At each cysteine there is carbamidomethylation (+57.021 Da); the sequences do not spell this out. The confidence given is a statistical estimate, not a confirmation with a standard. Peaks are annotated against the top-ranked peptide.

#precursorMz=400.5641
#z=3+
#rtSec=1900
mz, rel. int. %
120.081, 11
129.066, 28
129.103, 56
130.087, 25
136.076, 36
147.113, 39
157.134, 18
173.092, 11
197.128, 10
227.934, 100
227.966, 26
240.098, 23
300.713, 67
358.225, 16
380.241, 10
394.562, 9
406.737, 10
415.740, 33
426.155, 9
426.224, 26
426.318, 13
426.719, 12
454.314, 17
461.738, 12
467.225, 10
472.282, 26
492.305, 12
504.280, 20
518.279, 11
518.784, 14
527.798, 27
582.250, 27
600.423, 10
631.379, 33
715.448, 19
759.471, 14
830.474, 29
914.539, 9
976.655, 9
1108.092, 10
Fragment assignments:
- y1 +K, 147.113
- y5, 600.423
- y5^2, 300.713
- y6 +D, 715.448
- y6^2, 358.225
- y7 +D, 830.474
- y7^2, 415.740
- y8^2 +L, 472.282
- y1-H2O, 129.103
- y1-NH3, 130.087
- y7-H2O^2, 406.737
- y9-NH3^2, 527.798
- b2-NH3, 240.098
- b4-H2O, 467.225
- b5-H2O, 582.250
- b7-H2O^2, 426.224
- b8-H2O^2, 461.738
- b9-H2O^2, 518.279
- parent-H2O^3, 394.562
- internal-LRAL, 454.314
Peptide: QQLDDLRALK
Probability correct: 99%
Chemical formula: C51H90N16O17
Calculated mass: 1198.6670 Da
Intensity explained: 55%
Neutral mass: 1198.670 Da
Order taken from the database: L6-L9

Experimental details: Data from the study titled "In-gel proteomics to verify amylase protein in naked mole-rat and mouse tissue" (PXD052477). The study's record names Mus musculus and Heterocephalus glaber. Recorded for this sample: extract: in-gel tryptic digest. The protease here was trypsin. Spectra were acquired by HCD fragmentation; the instrument was Orbitrap Exploris 480.